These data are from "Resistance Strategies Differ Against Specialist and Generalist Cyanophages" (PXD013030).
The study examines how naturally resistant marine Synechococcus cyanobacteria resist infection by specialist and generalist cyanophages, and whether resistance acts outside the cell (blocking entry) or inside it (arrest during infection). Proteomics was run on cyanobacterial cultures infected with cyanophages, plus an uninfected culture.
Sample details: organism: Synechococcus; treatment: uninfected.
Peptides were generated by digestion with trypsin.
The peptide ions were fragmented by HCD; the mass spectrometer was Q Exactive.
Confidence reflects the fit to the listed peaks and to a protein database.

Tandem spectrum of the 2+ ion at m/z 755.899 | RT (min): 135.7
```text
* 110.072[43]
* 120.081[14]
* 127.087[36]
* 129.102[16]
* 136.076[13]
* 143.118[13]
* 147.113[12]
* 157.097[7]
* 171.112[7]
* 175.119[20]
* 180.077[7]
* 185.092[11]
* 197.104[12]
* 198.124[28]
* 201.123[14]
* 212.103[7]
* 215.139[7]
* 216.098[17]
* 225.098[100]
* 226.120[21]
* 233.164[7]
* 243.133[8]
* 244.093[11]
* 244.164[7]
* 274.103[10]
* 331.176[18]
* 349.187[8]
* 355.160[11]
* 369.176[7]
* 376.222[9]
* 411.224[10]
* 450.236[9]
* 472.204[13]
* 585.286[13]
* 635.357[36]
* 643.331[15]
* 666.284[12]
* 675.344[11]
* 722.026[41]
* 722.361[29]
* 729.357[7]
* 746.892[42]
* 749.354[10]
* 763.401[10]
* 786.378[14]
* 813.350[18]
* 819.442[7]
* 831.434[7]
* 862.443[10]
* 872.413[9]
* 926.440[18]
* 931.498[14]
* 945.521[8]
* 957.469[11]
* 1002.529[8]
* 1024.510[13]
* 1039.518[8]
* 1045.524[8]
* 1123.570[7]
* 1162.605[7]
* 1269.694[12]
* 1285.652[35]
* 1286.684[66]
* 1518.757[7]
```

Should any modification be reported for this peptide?
Yes, as follows: oxidation on W12.

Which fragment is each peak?
110.07 → imm. H
129.10 → y1-H2O
147.11 → y1
197.10 → a2
225.10 → b2
331.18 → y2-H2O
349.19 → y2
411.22 → internal PELA
450.24 → y3
675.34 → y5-NH3
746.89 → p-H2O++
763.40 → y6
819.44 → b8
1162.61 → b11
1269.69 → y11-NH3
1286.68 → y11

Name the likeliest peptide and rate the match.
1. HSPELAIALETW[+15.9949]K [90%]

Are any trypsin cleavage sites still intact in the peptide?
Count: 0.